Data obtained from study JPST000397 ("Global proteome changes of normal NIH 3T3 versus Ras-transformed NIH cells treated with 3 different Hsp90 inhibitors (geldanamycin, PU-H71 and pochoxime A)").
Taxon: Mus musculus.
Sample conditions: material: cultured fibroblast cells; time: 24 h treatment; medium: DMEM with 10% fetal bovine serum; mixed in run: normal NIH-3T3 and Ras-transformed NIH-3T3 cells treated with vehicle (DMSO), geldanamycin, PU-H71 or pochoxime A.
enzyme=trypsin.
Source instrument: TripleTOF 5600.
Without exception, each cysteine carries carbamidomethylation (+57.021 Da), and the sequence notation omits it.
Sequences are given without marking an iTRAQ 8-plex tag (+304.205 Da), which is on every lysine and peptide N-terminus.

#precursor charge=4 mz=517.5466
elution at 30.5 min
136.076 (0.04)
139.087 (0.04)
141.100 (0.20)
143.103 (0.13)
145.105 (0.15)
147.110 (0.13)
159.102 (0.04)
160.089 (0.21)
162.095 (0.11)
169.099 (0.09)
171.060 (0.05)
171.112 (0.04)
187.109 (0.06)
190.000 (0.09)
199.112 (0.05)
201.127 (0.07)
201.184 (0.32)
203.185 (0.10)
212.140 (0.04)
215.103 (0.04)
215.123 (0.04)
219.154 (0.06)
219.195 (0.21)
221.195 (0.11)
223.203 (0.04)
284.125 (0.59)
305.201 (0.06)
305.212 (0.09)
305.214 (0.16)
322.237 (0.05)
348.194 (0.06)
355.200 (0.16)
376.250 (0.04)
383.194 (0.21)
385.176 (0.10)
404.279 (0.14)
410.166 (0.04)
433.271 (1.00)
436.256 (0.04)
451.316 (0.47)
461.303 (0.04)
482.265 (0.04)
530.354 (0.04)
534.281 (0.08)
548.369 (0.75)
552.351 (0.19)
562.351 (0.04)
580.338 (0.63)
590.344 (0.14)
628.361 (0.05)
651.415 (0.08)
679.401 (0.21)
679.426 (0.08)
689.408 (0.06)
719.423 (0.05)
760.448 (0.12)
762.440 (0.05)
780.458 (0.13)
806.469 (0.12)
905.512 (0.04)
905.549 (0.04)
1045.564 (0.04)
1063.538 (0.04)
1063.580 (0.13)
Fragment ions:
mz,ion
451.316,y1 +K
548.369,y2 +P
719.423,y4 +GN
806.469,y5 +S
905.549,y6 +V
433.271,b1 +Q
580.338,b2 +F
679.401,b3 +V
780.458,b4 +T
1063.580,b7 +PAD
762.440,b4-H2O
1045.564,b7-H2O
552.351,a2
651.415,a3
169.099,internal PA
187.109,internal VS
215.103,internal DV
284.125,internal PAD
383.194,internal PADV
305.212,cleaved tag
Best candidate: QFVTPADVVSGNPK, confident
Modified residues: only the fixed ones | Formula: C79[13C]14H151N23[15N]2O27 | Theoretical neutral mass: 2066.1622 Da | Error: -2.4 ppm | Cleavages seen: 10 of 13 | Precursor neutral mass: 2066.157 Da | Order taken from the database: P5-D7, G11-N12